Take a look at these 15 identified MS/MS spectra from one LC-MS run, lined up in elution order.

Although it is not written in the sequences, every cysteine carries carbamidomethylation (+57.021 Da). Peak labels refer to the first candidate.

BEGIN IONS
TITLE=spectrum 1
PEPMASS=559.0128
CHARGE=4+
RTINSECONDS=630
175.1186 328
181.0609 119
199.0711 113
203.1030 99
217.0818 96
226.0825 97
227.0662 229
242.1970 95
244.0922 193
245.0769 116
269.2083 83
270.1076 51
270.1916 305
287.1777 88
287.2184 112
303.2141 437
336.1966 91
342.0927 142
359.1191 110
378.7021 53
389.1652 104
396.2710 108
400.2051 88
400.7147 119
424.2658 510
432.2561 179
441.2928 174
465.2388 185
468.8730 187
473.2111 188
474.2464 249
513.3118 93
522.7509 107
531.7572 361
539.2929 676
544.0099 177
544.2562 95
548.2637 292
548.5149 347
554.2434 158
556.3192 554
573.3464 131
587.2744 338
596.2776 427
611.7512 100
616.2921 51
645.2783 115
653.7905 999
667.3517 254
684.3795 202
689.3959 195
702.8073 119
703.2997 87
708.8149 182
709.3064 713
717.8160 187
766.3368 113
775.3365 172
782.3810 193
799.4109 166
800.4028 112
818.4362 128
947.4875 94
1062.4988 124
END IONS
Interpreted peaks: y1 175.1186, y2 303.2141, y3 432.2561, y5 689.3959, y6 818.4362, y7 947.4875, y7++ 474.2464, y8 1062.4988, y8++ 531.7572, y9++ 596.2776, y10++ 653.7905, y11++ 717.8160, y12++ 775.3365, b3 441.2928, b4 556.3192, b5 684.3795, b6 799.4109, b6++ 400.2051, y5-H2O++ 336.1966, y6-H2O++ 400.7147, y7-H2O++ 465.2388, y8-H2O++ 522.7509, y9-H2O++ 587.2744, y10-NH3++ 645.2783, y11-H2O++ 708.8149, y11-NH3++ 709.3064, y12-H2O++ 766.3368, b3-NH3 424.2658, b4-NH3 539.2929, b5-NH3 667.3517, b6-NH3 782.3810, internal DE-CO 217.0818, internal DE-H2O 227.0662, internal DQ 244.0922, internal DE 245.0769, internal DQD 359.1191
Rank 1: (carb)-RLKDQDQDEDEEEKEKR, 99%
PTMs: carbamylation on the N-terminus
Share of listed intensity explained: 72%
Cleavages seen: 13 of 16
Organism: Homo sapiens

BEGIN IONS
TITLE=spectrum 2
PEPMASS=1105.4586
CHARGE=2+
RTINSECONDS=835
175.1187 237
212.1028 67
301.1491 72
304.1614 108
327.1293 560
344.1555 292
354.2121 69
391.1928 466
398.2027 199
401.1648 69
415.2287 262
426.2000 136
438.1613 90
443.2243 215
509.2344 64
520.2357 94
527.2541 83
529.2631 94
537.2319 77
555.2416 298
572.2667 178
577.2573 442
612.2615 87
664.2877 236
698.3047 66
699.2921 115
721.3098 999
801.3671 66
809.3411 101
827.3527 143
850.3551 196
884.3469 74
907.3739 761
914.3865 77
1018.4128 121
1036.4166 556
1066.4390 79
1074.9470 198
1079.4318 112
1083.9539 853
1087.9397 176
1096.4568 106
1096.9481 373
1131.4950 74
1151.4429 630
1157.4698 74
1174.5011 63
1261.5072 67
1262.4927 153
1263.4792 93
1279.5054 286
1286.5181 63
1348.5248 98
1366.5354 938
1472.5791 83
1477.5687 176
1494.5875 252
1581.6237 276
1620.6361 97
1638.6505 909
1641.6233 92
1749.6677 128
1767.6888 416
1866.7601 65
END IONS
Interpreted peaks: y1 175.1187, y2 304.1614, y3 391.1928, y4 520.2357, y5 577.2573, y6 664.2877, y7 721.3098, y8 850.3551, y9 907.3739, y10 1036.4166, y11 1151.4429, y12 1279.5054, y13 1366.5354, y14 1494.5875, y15 1581.6237, y16 1638.6505, y17 1767.6888, y17++ 884.3469, y18 1866.7601, b3 344.1555, b4 443.2243, b5 572.2667, b11 1174.5011, y13-H2O 1348.5248, y14-NH3 1477.5687, y16-H2O 1620.6361, y17-H2O 1749.6677, b2-NH3 212.1028, b3-NH3 327.1293, b4-NH3 426.2000, b5-NH3 555.2416, b6-NH3 612.2615, b7-H2O 698.3047, b7-NH3 699.2921, b8-NH3 827.3527, b9-NH3 914.3865, b11-NH3 1157.4698, b12-NH3 1286.5181, b14-NH3 1472.5791, a4 415.2287, precursor-H2O++ 1096.4568, precursor-NH3++ 1096.9481, internal GDVE 401.1648
Rank 1: (carb)-KGDVEGSQSQDEGEGSGESER, 99%
PTMs: carbamylation on the N-terminus
Share of listed intensity explained: 80%
Cleavages seen: 18 of 20
Organism: Homo sapiens

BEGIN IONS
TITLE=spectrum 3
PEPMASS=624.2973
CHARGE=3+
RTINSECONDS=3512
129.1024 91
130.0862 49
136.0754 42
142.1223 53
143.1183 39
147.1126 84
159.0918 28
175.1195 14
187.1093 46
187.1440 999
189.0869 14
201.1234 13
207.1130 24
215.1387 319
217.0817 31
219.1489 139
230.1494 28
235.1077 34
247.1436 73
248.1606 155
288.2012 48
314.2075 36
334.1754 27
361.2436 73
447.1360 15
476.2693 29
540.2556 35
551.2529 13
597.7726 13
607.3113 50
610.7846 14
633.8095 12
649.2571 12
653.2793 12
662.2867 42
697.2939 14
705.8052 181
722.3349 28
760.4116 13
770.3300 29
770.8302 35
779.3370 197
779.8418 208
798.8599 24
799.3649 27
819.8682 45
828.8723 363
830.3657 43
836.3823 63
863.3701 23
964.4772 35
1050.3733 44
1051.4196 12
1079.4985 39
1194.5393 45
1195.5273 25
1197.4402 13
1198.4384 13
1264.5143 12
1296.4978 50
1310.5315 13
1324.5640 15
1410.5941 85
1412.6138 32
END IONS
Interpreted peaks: y1 147.1126, y2 248.1606, y3 361.2436, y4 476.2693, y5 607.3113, y6 722.3349, y7 836.3823, y8 964.4772, y9 1079.4985, y9++ 540.2556, y10 1194.5393, y10++ 597.7726, y11++ 662.2867, y12 1410.5941, y12++ 705.8052, y13++ 779.3370, y14++ 828.8723, b2 215.1387, b3 314.2075, y1-H2O 129.1024, y1-NH3 130.0862, y2-H2O 230.1494, y11-H2O++ 653.2793, y12-NH3++ 697.2939, y13-H2O++ 770.3300, y13-NH3++ 770.8302, y14-H2O++ 819.8682, a2 187.1440, internal SE-CO 189.0869, internal FS-CO 207.1130, internal SE 217.0817, internal VF-CO 219.1489, internal FS 235.1077, internal VF 247.1436, internal VFS 334.1754, internal SEDD 447.1360, y13++ isotope 779.8418
Rank 1: TIVFSEDDKNDMDITK, 99%
PTMs: none
Share of listed intensity explained: 84%
Cleavages seen: 14 of 15
Organism: Homo sapiens

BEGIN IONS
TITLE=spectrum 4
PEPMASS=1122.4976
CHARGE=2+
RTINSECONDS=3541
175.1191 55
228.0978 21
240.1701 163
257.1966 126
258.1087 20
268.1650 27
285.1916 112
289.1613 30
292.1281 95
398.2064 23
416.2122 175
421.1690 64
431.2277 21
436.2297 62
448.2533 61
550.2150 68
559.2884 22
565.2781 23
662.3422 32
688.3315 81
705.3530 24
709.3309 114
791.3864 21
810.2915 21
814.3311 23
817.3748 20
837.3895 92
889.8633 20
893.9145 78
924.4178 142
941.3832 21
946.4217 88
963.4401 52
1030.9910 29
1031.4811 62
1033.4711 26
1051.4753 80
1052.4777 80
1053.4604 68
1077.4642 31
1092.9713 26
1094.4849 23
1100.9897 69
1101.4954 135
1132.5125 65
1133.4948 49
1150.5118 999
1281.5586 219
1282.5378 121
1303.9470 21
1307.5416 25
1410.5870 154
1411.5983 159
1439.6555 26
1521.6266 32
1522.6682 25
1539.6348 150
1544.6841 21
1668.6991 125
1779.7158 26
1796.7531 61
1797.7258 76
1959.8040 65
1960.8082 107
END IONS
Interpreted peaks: y1 175.1191, y2 289.1613, y3 436.2297, y4 565.2781, y6 709.3309, y8 837.3895, y9 924.4178, y10 1053.4604, y11 1150.5118, y12 1281.5586, y13 1410.5870, y14 1539.6348, y15 1668.6991, y16 1796.7531, y17 1959.8040, b2 285.1916, b3 448.2533, b5 705.3530, b7 963.4401, b8 1094.4849, y11-H2O 1132.5125, y11-NH3 1133.4948, y14-H2O 1521.6266, y16-NH3 1779.7158, y16-H2O++ 889.8633, b2-NH3 268.1650, b3-NH3 431.2277, b4-NH3 559.2884, b5-NH3 688.3315, b6-NH3 817.3748, b7-NH3 946.4217, b8-NH3 1077.4642, a2 257.1966, internal QE 258.1087, internal YQ 292.1281, internal YQE 421.1690, internal YQEE 550.2150, y13 isotope 1411.5983, y17 isotope 1960.8082
Rank 1: (carb)-KIYQEEEMPESGAGSEFNR, 99%
PTMs: carbamylation on the N-terminus
Share of listed intensity explained: 73%
Cleavages seen: 15 of 18
Organism: Homo sapiens

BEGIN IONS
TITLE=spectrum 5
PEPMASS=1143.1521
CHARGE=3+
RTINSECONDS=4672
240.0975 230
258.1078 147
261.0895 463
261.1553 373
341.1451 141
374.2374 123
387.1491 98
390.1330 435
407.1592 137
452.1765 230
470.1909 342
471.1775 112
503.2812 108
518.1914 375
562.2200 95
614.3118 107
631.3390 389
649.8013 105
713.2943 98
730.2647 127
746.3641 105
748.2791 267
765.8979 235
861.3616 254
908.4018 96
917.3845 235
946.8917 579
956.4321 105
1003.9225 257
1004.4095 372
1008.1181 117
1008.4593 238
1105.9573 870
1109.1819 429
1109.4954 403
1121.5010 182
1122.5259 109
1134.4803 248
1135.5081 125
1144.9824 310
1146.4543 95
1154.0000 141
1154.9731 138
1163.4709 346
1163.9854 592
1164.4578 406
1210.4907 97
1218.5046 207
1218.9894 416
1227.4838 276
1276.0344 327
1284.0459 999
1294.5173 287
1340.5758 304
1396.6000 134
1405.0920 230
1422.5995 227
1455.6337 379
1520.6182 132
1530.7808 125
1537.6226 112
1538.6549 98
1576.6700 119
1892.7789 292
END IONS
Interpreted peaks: y2 261.1553, y3 374.2374, y4 503.2812, y5 631.3390, y6 746.3641, y9 1134.4803, y10 1294.5173, y11 1422.5995, y12 1537.6226, y15 1892.7789, y15++ 946.8917, y16++ 1003.9225, y18++ 1105.9573, y19++ 1163.4709, y20++ 1227.4838, y21++ 1284.0459, y22++ 1340.5758, y23++ 1405.0920, y24++ 1455.6337, b2 261.0895, b3 390.1330, b4 518.1914, b6 748.2791, b7 861.3616, y5-NH3 614.3118, y12-NH3 1520.6182, y19-NH3++ 1154.9731, y20-H2O++ 1218.5046, y20-NH3++ 1218.9894, y23-NH3++ 1396.6000, b6-H2O 730.2647, b8-H2O 956.4321, internal EQ-H2O 240.0975, internal EQ 258.1078, internal NPE 341.1451, internal EEQ 387.1491
Rank 1: MEEQTEILQN(deam)GFNPEEDKCNNCDQELNK, 95%
PTMs: deamidation on N10
Share of listed intensity explained: 63%
Cleavages seen: 20 of 27
Organism: Homo sapiens

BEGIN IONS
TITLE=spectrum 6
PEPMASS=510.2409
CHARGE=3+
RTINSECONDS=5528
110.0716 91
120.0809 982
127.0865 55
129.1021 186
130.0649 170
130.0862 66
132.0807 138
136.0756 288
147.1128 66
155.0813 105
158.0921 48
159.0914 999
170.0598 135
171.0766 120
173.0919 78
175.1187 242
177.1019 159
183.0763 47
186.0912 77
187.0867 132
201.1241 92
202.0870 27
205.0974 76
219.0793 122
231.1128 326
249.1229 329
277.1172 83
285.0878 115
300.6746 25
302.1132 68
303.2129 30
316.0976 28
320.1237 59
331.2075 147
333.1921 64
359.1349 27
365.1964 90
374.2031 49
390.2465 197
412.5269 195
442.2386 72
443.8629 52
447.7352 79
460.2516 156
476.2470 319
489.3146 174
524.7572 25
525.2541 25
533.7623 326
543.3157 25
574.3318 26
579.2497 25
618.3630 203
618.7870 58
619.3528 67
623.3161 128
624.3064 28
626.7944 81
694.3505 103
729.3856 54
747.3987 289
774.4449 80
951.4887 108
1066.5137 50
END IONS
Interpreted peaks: y1 175.1187, y2 303.2129, y3 390.2465, y4 489.3146, y5 618.3630, y6 747.3987, y6++ 374.2031, y7++ 447.7352, y8 951.4887, y8++ 476.2470, y9 1066.5137, y9++ 533.7623, y10++ 626.7944, b2 277.1172, y1-NH3 158.0921, y5-H2O++ 300.6746, y6-H2O 729.3856, y6-H2O++ 365.1964, y9-H2O++ 524.7572, y9-NH3++ 525.2541, a2 249.1229, internal GF-CO 177.1019, internal GF 205.0974, internal WD 302.1132, internal DGF 320.1237, internal WDG 359.1349, imm. F 120.0809, imm. W 159.0914
Rank 1: EFWDGFEEVSKR, 99%
PTMs: none
Share of listed intensity explained: 58%
Cleavages seen: 10 of 11
Organism: Homo sapiens

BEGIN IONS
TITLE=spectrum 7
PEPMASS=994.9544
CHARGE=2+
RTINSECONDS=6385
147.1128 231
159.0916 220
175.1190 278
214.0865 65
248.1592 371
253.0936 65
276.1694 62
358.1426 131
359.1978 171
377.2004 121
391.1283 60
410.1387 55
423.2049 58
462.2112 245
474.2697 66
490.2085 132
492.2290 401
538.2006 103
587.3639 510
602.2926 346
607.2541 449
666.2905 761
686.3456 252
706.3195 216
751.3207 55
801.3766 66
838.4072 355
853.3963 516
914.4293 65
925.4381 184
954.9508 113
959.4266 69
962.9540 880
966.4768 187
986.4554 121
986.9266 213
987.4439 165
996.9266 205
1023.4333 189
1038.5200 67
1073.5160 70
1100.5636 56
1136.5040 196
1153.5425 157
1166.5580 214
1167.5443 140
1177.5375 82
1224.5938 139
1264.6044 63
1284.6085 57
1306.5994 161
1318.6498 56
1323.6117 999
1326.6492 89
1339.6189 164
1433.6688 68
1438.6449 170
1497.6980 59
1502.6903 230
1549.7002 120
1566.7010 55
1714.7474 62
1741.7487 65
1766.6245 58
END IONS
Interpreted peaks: y1 147.1128, y2 248.1592, y3 377.2004, y4 492.2290, y5 607.2541, y6 706.3195, y7 853.3963, y8 966.4768, y11 1323.6117, y12 1438.6449, y13 1566.7010, b2 276.1694, b3 423.2049, b5 666.2905, b8 1023.4333, b9 1136.5040, b12 1497.6980, b14 1741.7487, y3-H2O 359.1978, y11-NH3 1306.5994, y13-NH3 1549.7002, b5-CH4SO 602.2926, b8-CH4SO 959.4266, b11-CH4SO 1318.6498, b12-CH4SO 1433.6688, precursor-CH4SO++ 962.9540, precursor-NH3++ 986.4554, internal PME 358.1426, internal M(ox)QD 391.1283
Rank 1: KFM(ox)QDPMEIFVDDETK, 99%
PTMs: oxidation on M3
Share of listed intensity explained: 59%
Cleavages seen: 12 of 15
Organism: Homo sapiens

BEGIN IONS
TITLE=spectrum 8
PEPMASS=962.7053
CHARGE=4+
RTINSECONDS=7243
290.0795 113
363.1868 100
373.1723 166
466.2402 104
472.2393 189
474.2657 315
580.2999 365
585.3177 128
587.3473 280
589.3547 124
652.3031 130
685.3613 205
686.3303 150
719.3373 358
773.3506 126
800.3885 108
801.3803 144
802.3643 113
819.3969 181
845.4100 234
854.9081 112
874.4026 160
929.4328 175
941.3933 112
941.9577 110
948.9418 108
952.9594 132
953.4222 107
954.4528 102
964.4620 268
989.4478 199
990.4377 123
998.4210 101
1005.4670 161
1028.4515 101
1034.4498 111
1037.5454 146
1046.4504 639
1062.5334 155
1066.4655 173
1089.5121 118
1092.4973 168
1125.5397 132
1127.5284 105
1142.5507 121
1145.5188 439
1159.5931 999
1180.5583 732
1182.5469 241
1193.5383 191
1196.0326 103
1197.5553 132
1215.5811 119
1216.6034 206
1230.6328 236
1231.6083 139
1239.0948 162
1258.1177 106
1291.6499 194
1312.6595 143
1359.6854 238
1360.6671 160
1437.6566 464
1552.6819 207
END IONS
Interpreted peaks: y4 474.2657, y5 587.3473, y10 1062.5334, y11 1159.5931, y11++ 580.2999, y12 1230.6328, y13 1359.6854, y20++ 1089.5121, b4 373.1723, b5 472.2393, b6 585.3177, b11 1142.5507, y27-H2O++ 1437.6566, b18-H2O++ 948.9418
Rank 1: VDTGVILEEGELKDDGEDSEMQVEAPSDSSVIAQQK, 90%
PTMs: none
Share of listed intensity explained: 30%
Cleavages seen: 11 of 35
Organism: Homo sapiens

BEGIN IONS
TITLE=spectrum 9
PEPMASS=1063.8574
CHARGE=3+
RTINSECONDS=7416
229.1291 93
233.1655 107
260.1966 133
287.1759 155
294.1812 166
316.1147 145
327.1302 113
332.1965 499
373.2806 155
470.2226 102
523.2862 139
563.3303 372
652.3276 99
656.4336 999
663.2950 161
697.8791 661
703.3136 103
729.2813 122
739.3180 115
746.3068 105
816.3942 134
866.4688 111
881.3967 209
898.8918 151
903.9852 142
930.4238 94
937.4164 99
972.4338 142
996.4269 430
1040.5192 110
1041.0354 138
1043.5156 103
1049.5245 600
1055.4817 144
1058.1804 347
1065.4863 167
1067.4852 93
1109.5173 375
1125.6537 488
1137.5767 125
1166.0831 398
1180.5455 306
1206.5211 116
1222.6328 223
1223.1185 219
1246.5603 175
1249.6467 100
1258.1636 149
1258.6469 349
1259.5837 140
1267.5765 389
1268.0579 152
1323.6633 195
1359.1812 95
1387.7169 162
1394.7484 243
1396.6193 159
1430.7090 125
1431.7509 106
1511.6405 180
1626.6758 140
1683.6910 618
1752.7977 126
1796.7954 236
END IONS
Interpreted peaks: y2 260.1966, y3 373.2806, y6 656.4336, y10 1125.6537, y10++ 563.3303, y13 1394.7484, y13++ 697.8791, y17++ 903.9852, y19++ 1040.5192, y21++ 1137.5767, y22++ 1166.0831, y23++ 1222.6328, y25++ 1323.6633, y26++ 1359.1812, b2 229.1291, b7 746.3068, b24++ 1267.5765, y24-NH3++ 1249.6467, b3-NH3 327.1302, b7-NH3 729.2813, precursor-NH3+++ 1058.1804, internal DEA 316.1147, internal DPEK 470.2226
Rank 1: (carb)-GKDEAMAIGGHWSPSLDGPDPEKDPSVLIK, 85%
PTMs: carbamylation on the N-terminus
Share of listed intensity explained: 42%
Cleavages seen: 13 of 29
Organism: Homo sapiens

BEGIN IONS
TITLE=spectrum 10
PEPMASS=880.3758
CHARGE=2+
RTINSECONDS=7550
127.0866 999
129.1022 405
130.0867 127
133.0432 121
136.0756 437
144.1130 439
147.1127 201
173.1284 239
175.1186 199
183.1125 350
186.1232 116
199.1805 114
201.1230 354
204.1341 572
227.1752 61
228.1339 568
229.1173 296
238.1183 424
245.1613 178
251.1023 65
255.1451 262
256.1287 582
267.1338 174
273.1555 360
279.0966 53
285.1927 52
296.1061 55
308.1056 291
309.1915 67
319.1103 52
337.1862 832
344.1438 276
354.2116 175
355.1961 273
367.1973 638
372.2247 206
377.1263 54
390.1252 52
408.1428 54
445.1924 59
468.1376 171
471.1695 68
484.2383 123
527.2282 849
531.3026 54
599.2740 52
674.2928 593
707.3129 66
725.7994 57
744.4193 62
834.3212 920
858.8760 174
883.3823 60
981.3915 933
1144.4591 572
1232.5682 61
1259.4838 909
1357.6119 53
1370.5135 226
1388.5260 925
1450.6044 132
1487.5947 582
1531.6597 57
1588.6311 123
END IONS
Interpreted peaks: y1 147.1127, y2 204.1341, y3 367.1973, y4 527.2282, y5 674.2928, y6 834.3212, y7 981.3915, y8 1144.4591, y9 1259.4838, y10 1388.5260, y11 1487.5947, y12 1588.6311, b2 273.1555, b3 372.2247, y1-H2O 129.1022, y1-NH3 130.0867, y2-H2O 186.1232, y10-H2O 1370.5135, b2-H2O 255.1451, b2-NH3 256.1287, b3-H2O 354.2116, b3-NH3 355.1961, b4-NH3 484.2383, a1 144.1130, a2 245.1613, internal TV-CO 173.1284, internal TV-H2O 183.1125, internal TV 201.1230, internal VE 229.1173, internal DY-CO 251.1023, internal DY 279.0966, internal FC 308.1056, internal VED 344.1438, internal EDY 408.1428, internal TVED 445.1924, internal CFC 468.1376, internal YFC 471.1695, imm. C(cam) 133.0432, imm. Y 136.0756
Rank 1: (carb)-KTVEDYFCFCYGK, 99%
PTMs: carbamylation on the N-terminus
Share of listed intensity explained: 76%
Cleavages seen: 12 of 12
Organism: Homo sapiens

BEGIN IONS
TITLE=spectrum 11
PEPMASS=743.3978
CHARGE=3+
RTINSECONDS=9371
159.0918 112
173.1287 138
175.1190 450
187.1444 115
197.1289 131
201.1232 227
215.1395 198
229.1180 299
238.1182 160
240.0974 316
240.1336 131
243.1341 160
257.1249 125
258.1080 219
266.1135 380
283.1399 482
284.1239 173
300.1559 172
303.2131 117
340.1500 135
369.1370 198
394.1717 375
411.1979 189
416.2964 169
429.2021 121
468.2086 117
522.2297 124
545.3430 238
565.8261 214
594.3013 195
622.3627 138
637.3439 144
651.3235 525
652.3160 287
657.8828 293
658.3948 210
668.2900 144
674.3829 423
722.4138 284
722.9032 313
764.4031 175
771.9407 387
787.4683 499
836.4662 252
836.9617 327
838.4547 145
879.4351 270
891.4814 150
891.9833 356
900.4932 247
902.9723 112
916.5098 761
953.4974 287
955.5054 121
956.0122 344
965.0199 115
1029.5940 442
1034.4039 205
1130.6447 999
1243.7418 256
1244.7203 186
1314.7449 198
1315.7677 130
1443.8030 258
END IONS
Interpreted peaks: y1 175.1190, y2 303.2131, y3 416.2964, y4 545.3430, y5 674.3829, y6 787.4683, y7 916.5098, y8 1029.5940, y9 1130.6447, y9++ 565.8261, y10 1243.7418, y10++ 622.3627, y11 1314.7449, y11++ 657.8828, y12 1443.8030, y12++ 722.4138, y13++ 771.9407, y14++ 836.4662, y15++ 900.4932, b3 429.2021, y15-H2O++ 891.4814, y15-NH3++ 891.9833, y16-H2O++ 955.5054, y16-NH3++ 956.0122, b2-H2O 283.1399, b2-NH3 284.1239, b3-H2O 411.1979, b5-H2O 668.2900, internal IT-CO 187.1444, internal IT-H2O 197.1289, internal EV-CO 201.1232, internal IT 215.1395, internal EV 229.1180, internal QE-H2O 240.0974, internal LE 243.1341, internal QQ 257.1249, internal QE 258.1080, internal VEA 300.1559, y14++ isotope 836.9617
Rank 1: (carb)-EKQQEVEAITLELEELKR, 99%
PTMs: carbamylation on the N-terminus
Share of listed intensity explained: 68%
Cleavages seen: 15 of 17
Organism: Homo sapiens

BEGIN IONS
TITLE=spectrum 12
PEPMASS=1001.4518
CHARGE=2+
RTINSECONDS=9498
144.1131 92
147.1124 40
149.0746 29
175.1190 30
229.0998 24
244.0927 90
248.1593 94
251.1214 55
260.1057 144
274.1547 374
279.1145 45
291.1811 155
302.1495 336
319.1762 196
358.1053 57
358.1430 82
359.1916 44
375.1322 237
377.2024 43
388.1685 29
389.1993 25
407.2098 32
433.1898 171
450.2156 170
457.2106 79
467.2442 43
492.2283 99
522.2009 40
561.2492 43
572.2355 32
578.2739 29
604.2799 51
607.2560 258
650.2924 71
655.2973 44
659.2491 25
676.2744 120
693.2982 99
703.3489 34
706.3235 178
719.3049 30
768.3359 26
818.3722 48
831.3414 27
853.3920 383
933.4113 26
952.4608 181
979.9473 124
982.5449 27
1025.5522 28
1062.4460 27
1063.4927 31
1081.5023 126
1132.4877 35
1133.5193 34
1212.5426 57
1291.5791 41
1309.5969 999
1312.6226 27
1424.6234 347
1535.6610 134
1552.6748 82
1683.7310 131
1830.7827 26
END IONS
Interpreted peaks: y1 147.1124, y2 248.1593, y3 377.2024, y4 492.2283, y5 607.2560, y6 706.3235, y7 853.3920, y8 952.4608, y9 1081.5023, y10 1212.5426, y11 1309.5969, y11++ 655.2973, y12 1424.6234, y13 1552.6748, y14 1683.7310, y15 1830.7827, b2 319.1762, b3 450.2156, b4 578.2739, b5 693.2982, y3-H2O 359.1916, y9-H2O 1063.4927, y11-H2O 1291.5791, y13-NH3 1535.6610, y13-NH3++ 768.3359, b2-NH3 302.1495, b3-NH3 433.1898, b4-NH3 561.2492, b5-NH3 676.2744, b9-NH3 1132.4877, a1 144.1131, a2 291.1811, internal PM 229.0998, internal QD 244.0927, internal FM-CO 251.1214, internal MQ 260.1057, internal FM 279.1145, internal PME 358.1430, internal MQD 375.1322, internal PMEV 457.2106, internal FMQD 522.2009, internal PMEVF 604.2799, internal PMEVFV 703.3489
Rank 1: (carb)-KFMQDPMEVFVDDETK, 99%
PTMs: carbamylation on the N-terminus
Share of listed intensity explained: 83%
Cleavages seen: 15 of 15
Organism: Homo sapiens

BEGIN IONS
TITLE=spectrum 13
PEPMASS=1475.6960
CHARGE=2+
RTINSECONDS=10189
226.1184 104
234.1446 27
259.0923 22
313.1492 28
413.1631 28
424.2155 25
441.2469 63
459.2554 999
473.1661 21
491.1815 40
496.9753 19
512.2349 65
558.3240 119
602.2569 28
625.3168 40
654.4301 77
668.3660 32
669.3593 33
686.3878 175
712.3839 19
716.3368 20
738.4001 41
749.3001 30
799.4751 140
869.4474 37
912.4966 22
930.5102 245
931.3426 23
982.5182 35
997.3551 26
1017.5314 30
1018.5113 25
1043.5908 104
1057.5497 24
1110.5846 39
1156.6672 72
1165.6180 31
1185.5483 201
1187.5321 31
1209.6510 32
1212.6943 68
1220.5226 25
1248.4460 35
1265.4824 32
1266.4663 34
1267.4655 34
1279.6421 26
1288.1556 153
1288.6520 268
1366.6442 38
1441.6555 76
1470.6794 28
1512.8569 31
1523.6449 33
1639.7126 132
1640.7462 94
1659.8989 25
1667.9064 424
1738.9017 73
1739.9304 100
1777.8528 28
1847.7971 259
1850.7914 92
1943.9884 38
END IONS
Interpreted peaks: y2 234.1446, y4 459.2554, y5 558.3240, y6 686.3878, y7 799.4751, y8 930.5102, y9 1043.5908, y10 1156.6672, y15 1667.9064, b4 491.1815, b8 997.3551, y4-H2O 441.2469, y6-H2O 668.3660, y6-NH3 669.3593, y8-H2O 912.4966, b4-H2O 473.1661, b11-H2O 1265.4824, b11-NH3 1266.4663, internal PQ 226.1184, internal EE 259.0923, internal PQS 313.1492, internal PAED 413.1631, internal PAEDV 512.2349, internal PAEDVI 625.3168, b11-NH3 isotope 1267.4655
Rank 1: TMEEYNNDNTAPAEDVIIMIQVPQSK, 90%
PTMs: none
Share of listed intensity explained: 55%
Cleavages seen: 11 of 25
Organism: Homo sapiens

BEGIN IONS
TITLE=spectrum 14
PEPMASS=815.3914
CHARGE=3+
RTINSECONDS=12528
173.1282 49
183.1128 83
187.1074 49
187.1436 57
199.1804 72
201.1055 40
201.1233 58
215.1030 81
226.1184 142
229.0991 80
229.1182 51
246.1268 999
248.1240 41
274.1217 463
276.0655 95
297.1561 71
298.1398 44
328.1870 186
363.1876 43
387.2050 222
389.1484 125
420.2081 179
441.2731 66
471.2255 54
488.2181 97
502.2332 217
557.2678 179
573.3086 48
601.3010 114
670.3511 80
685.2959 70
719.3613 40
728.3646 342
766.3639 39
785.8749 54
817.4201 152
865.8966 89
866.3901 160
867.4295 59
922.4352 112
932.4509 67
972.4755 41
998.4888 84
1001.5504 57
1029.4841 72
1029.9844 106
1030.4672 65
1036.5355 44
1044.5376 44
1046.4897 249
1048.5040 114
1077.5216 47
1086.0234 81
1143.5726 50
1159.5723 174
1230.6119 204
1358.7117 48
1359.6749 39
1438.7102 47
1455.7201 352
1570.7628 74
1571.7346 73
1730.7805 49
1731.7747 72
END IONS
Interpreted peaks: y3 363.1876, y4 420.2081, y5 557.2678, y6 670.3511, y7 817.4201, y8 932.4509, y9 1046.4897, y10 1159.5723, y11 1230.6119, y13 1455.7201, y13++ 728.3646, y14 1570.7628, y14++ 785.8749, y15 1730.7805, y15++ 865.8966, y16++ 922.4352, y18++ 1029.4841, y19++ 1086.0234, b2 274.1217, b3 387.2050, b4 502.2332, b5 601.3010, y13-H2O++ 719.3613, y19-NH3++ 1077.5216, a2 246.1268, a5 573.3086, internal DV-CO 187.1074, internal LD-CO 201.1233, internal DV 215.1030, internal PQ 226.1184, internal LD 229.1182, internal CD 276.0655, internal PQA 297.1561, internal LDV 328.1870, internal ICD 389.1484, internal LLDV 441.2731, internal DVIC 488.2181, y18++ isotope 1029.9844, y15 isotope 1731.7747
Rank 1: CLLDVICDPQALNDFLHGSEK, 99%
PTMs: only the fixed ones
Share of listed intensity explained: 79%
Cleavages seen: 16 of 20
Organism: Homo sapiens

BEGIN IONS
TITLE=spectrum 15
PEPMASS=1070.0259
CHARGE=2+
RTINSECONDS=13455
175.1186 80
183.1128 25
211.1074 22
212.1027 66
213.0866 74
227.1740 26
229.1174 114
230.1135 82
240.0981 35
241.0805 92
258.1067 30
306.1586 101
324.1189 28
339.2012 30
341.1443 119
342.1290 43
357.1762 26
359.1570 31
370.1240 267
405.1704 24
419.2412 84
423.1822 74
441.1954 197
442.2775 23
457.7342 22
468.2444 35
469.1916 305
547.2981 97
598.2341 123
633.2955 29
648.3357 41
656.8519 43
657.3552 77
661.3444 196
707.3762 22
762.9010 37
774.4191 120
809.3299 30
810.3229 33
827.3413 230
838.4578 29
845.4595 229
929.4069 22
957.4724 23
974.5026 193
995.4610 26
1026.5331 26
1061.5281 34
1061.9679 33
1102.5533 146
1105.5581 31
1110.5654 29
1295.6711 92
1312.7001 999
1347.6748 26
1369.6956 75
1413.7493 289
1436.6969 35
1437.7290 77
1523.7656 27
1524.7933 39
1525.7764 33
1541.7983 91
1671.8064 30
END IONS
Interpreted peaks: y1 175.1186, y2 306.1586, y3 419.2412, y4 547.2981, y5 661.3444, y6 774.4191, y7 845.4595, y8 974.5026, y9 1102.5533, y11 1312.7001, y11++ 656.8519, y12 1413.7493, y12++ 707.3762, y13 1541.7983, b2 241.0805, b3 370.1240, b4 469.1916, b5 598.2341, b7 827.3413, y8-NH3 957.4724, y11-NH3 1295.6711, y11-NH3++ 648.3357, y13-NH3 1524.7933, y13-NH3++ 762.9010, b7-H2O 809.3299, b7-NH3 810.3229, a2 213.0866, a3 342.1290, a4 441.1954, internal EV-H2O 211.1074, internal QT-H2O 212.1027, internal EV 229.1174, internal QT 230.1135, internal EQ-H2O 240.0981, internal EQ 258.1067, internal PLQ 339.2012, internal EQT-H2O 341.1443, internal VEQ 357.1762, internal EQT 359.1570, internal PLQE 468.2444
Rank 1: (pyro)-QEEVEQTPLQEALNQLMR, 99%
PTMs: cyclisation to pyroglutamate on the N-terminus
Share of listed intensity explained: 85%
Cleavages seen: 15 of 17
Organism: Homo sapiens

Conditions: The sample originates from Homo sapiens. Recorded for this sample: strain: LoVo. The sample was digested using trypsin. Ions fragmented via HCD.